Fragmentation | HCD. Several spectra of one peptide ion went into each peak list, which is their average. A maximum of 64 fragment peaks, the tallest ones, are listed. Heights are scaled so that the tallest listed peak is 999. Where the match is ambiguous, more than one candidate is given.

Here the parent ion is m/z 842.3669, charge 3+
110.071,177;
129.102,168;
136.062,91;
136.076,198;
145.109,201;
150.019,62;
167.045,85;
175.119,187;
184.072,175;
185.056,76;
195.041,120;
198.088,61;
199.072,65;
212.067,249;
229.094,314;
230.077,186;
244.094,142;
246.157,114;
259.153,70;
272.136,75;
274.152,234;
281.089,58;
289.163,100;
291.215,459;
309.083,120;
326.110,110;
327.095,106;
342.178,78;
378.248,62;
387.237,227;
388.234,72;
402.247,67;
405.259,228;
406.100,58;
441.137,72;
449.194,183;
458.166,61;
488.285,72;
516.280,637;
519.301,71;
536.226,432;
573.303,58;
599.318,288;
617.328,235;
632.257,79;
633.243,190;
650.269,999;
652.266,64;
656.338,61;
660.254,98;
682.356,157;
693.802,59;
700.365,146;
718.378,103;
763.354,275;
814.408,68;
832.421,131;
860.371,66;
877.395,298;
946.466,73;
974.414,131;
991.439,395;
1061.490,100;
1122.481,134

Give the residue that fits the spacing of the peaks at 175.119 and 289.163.
The separation is 114.044, consistent with asparagine (N) at residue mass 114.043.

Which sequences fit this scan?
1) (itraq4)-EIETTNNDNNNMNNINSC(cam)NR	99%

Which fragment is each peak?
650.269 = y5+; 516.280 = b3+; 536.226 = y4+; 991.439 = y8+; 229.094 = internal-NN; 877.395 = y7+; 599.318 = b4-H2O+; 763.354 = y6+; 617.328 = b4+; 274.152 = b1+; 387.237 = b2+; 145.109 = intact tag; 633.243 = y5-NH3+; 175.119 = y1+; 230.077 = internal-ND; 449.194 = y3+; 700.365 = b5-H2O+; 1122.481 = y9+; 974.414 = y8-NH3+; 832.421 = b6+; 246.157 = a1+; 718.378 = b5+; 289.163 = y2+; 1061.490 = b8+; 632.257 = y5-H2O+; 342.178 = internal-NNI; 272.136 = y2-NH3+; 946.466 = b7+; 388.234 = b2+ 13C; 488.285 = a3+; 814.408 = b6-H2O+; 860.371 = y7-NH3+; 458.166 = internal-NNDN

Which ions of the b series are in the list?
b1, b2, b3, b4, b5, b6, b7 and b8.